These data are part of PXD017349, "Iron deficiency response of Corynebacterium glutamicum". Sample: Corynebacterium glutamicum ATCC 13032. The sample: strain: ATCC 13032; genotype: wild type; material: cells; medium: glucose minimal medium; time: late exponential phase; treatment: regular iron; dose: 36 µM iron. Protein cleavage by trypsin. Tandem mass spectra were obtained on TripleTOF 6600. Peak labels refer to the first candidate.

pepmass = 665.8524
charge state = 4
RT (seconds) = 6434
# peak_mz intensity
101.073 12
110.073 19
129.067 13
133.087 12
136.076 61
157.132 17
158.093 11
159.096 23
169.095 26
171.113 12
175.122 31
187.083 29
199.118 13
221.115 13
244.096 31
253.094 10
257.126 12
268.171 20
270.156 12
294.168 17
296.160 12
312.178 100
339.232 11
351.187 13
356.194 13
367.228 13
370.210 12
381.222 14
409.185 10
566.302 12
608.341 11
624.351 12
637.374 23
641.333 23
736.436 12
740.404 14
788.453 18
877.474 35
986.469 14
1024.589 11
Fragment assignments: 175.12 = y1 | 312.18 = y2 | 641.33 = y5 | 740.40 = y6 | 877.47 = y7 | 171.11 = b2 | 356.19 = b4 | 637.37 = b7 | 736.44 = b8 | 158.09 = y1-NH3 | 294.17 = y2-H2O | 129.07 = internal-AG | 169.10 = internal-PA | 253.09 = internal-DH | 257.13 = internal-AGQ | 370.21 = internal-AGQI | 110.07 = H immonium | 136.08 = Y immonium
Best hit: VAGQIPAVVYGADVESNLHVTIDHR (good, 90%)
PTMs: none; Mass error: +3.3 ppm; Intensity explained: 57%; Bonds covered: 9 of 24; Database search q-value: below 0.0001; Source protein: Large ribosomal subunit protein bL25 (rplY, Q8NRV2); Species: Corynebacterium glutamicum; Neutral mass: 2659.380 Da